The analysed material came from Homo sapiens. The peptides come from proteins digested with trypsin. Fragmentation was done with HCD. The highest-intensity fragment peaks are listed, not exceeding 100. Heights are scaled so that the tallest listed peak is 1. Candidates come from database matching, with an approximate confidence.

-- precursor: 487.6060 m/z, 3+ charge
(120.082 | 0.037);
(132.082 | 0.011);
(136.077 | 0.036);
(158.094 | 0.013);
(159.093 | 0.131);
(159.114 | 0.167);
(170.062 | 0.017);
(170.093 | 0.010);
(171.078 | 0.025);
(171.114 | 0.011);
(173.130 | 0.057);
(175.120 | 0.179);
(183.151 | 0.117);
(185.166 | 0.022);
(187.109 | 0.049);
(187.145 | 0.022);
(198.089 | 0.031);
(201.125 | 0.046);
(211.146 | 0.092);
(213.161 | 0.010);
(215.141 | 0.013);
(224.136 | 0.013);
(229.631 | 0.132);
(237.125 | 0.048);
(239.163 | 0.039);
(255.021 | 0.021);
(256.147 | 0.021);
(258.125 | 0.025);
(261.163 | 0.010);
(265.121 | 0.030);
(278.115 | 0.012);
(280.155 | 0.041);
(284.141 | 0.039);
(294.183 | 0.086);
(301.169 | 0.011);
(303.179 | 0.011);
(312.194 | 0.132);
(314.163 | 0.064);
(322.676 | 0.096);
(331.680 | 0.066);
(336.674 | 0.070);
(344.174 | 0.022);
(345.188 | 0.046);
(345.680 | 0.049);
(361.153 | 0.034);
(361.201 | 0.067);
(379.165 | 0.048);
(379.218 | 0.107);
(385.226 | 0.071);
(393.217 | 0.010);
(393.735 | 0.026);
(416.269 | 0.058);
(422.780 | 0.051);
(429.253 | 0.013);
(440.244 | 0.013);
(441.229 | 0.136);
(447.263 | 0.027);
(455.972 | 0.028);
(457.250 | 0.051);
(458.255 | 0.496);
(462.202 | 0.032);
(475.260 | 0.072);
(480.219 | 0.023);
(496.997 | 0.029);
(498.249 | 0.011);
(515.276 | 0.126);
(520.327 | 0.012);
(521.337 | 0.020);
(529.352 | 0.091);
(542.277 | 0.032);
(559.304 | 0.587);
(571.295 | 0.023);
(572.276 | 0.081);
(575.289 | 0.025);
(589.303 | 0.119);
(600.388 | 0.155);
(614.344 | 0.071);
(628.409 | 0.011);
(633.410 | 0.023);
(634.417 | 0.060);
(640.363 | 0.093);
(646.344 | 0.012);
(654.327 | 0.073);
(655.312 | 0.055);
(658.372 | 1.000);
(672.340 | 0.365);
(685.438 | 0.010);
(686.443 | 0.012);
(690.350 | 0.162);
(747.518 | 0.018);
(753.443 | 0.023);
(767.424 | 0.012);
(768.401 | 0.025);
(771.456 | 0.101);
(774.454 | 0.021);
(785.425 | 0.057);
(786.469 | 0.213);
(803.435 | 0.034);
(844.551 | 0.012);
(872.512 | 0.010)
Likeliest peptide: PLTYNTLVTPWR
How sure: high
Mods: none; Chemical formula: C69H105N17O18; Monoisotopic mass: 1459.7823 Da; Explained intensity: 67%; Cleavages seen: 10 of 11; Organism: Homo sapiens; Precursor neutral mass: 1459.796 Da
Peak annotations: {"imm(Y)": 136.077, "y1-NH3": 158.094, "imm(W)": 159.093, "internal VT-CO": 173.130, "y1": 175.120, "a2": 183.151, "internal LV-CO": 185.166, "internal LT-CO": 187.145, "internal VT": 201.125, "b2": 211.146, "internal LV": 213.161, "internal LT": 215.141, "y3^2": 229.631, "internal TY-CO": 237.125, "internal PW-CO": 256.147, "internal TY": 265.121, "internal YN": 278.115, "y4^2": 280.155, "internal PW": 284.141, "b3-H2O": 294.183, "b3": 312.194, "y2-NH3": 344.174, "internal TYN-H2O": 361.153, "y2": 361.201, "internal TYN": 379.165, "y3-H2O": 440.244, "y3-NH3": 441.229, "a4": 447.263, "b4-H2O": 457.250, "y3": 458.255, "b4": 475.260, "y4-NH3": 542.277, "y4": 559.304, "b5-H2O": 571.295, "b5-NH3": 572.276, "b5": 589.303, "y5-H2O": 640.363, "y5": 658.372, "b6-H2O": 672.340, "b6": 690.350, "y6-H2O": 753.443, "y6": 771.456, "b7-H2O": 785.425, "b7": 803.435, "y7": 872.512}